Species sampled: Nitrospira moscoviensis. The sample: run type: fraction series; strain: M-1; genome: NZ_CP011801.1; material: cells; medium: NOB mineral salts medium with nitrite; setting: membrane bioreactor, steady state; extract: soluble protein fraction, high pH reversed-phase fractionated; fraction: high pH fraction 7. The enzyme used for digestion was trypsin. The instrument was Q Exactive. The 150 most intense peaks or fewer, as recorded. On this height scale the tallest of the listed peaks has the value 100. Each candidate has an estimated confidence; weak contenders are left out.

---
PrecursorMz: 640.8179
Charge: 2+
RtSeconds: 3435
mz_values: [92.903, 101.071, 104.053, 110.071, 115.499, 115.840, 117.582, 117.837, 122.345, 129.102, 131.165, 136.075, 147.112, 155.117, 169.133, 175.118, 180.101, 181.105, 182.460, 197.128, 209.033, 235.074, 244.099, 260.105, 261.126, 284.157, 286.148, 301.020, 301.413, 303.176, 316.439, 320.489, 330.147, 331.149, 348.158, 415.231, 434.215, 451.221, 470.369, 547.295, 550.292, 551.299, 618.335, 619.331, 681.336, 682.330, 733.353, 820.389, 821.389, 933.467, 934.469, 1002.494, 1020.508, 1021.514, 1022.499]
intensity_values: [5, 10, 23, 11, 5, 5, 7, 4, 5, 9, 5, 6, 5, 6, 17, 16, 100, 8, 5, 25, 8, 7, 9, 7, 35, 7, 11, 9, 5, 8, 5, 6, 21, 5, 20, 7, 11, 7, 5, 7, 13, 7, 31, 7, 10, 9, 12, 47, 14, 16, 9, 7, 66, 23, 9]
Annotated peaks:
175.118,y1
303.176,y2
434.215,y3
547.295,y4
618.335,y5
733.353,y6
820.389,y7
933.467,y8
1020.508,y9
261.126,b2
348.158,b3
286.148,y2-NH3
1002.494,y9-H2O
197.128,b2-CH4SO
284.157,b3-CH4SO
330.147,b3-H2O
235.074,int(M(ox)S)
260.105,int(MQ)
101.071,Imm-Q
104.053,Imm-M
331.149,b3-H2O isotope
821.389,y7 isotope
934.469,y8 isotope
1021.514,y9 isotope
Match: LM(ox)SISDALMQR (firm, 99%)
Molecular formula: C52H93N15O18S2; Monoisotopic mass: 1279.6264 Da; Explained intensity: 58%; Backbone bonds with an ion: 9 of 10; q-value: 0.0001; Protein: Tyrosine--tRNA ligase (tyrS, A0A0K2GCB0); Measured neutral mass: 1279.621 Da; Residues whose order the peaks leave open: L1-M2